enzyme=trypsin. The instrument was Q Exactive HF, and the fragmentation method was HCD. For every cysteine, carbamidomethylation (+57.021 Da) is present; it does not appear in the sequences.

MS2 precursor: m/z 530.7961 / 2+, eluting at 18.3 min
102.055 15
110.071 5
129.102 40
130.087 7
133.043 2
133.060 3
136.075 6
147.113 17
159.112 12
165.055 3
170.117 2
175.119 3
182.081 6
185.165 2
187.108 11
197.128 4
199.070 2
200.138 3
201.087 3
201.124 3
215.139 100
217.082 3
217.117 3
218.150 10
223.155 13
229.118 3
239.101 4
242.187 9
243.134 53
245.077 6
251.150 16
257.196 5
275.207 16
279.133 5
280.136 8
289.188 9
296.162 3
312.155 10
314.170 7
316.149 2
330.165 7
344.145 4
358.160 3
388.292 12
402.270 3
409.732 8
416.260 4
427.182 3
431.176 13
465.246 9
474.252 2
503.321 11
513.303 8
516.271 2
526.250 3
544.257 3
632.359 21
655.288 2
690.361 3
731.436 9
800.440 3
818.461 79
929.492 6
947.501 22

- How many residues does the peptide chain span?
  9 residues in total.

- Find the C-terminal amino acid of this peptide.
  It is lysine (K).

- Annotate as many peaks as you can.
  147.113 -> y1 +K, 275.207 -> y2 +K, 388.292 -> y3 +L, 503.321 -> y4 +D, 632.359 -> y5 +E, 731.436 -> y6 +V, 818.461 -> y7 +S, 409.732 -> y7²⁺, 947.501 -> y8 +E, 474.252 -> y8²⁺, 243.134 -> b2 +LE, 330.165 -> b3 +S, 129.102 -> y1-H2O, 130.087 -> y1-NH3, 257.196 -> y2-H2O, 929.492 -> y8-H2O, 465.246 -> y8-H2O²⁺, 312.155 -> b3-H2O, 655.288 -> b6-H2O, 215.139 -> a2, 159.112 -> int(SV-CO), 187.108 -> int(SV), 199.070 -> int(ES-H2O), 201.124 -> int(VE-CO), 217.082 -> int(ES), 229.118 -> int(VE), 242.187 -> int(LK), 245.077 -> int(ED), 316.149 -> int(ESV), 344.145 -> int(VED), 358.160 -> int(EDL), 431.176 -> int(SVED), 102.055 -> imm(E)

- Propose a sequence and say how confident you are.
  LESVEDLKK
Estimated probability: 99%